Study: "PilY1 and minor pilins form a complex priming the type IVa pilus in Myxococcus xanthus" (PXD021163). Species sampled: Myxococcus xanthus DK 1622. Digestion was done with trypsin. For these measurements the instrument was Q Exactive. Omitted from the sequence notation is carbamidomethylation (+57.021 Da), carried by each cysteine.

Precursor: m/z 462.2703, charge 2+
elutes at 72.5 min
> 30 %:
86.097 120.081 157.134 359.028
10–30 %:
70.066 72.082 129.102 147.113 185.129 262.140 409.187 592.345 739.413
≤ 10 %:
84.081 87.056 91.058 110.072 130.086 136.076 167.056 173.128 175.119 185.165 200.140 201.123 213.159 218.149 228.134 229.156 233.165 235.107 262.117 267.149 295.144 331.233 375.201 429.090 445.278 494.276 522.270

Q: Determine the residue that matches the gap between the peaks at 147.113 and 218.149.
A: Between the peaks lies a gap of 71.036, matching alanine (A), for which the residue mass is 71.037.

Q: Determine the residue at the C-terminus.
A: The residue is lysine (K).

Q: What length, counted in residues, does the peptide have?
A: Its length is 8 residues.

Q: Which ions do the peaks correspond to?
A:
| m/z | ion |
|---|---|
| 147.113 | y1 |
| 218.149 | y2 |
| 331.233 | y3 |
| 445.278 | y4 |
| 592.345 | y5 |
| 739.413 | y6 |
| 185.129 | b2 |
| 129.102 | y1-H2O |
| 130.086 | y1-NH3 |
| 200.140 | y2-H2O |
| 201.123 | y2-NH3 |
| 157.134 | a2 |
| 228.134 | internal NL |
| 262.117 | internal FN |
| 267.149 | internal FF-CO |
| 295.144 | internal FF |
| 375.201 | internal FNL |
| 409.187 | internal FFN |
| 522.270 | internal LFFN |
| 84.081 | imm. K-NH3 |
| 86.097 | imm. L/I |
| 87.056 | imm. N |
| 120.081 | imm. F |

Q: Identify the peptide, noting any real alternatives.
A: ALFFNLAK [99%]

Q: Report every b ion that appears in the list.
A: b2.

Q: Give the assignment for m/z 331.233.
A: m/z 331.233 = y3; the last 3 residues (LAK), charge 1+.

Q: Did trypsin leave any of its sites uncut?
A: No, none.

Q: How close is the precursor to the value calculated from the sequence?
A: Theoretical m/z = 462.2711, thus error = -1.7 ppm.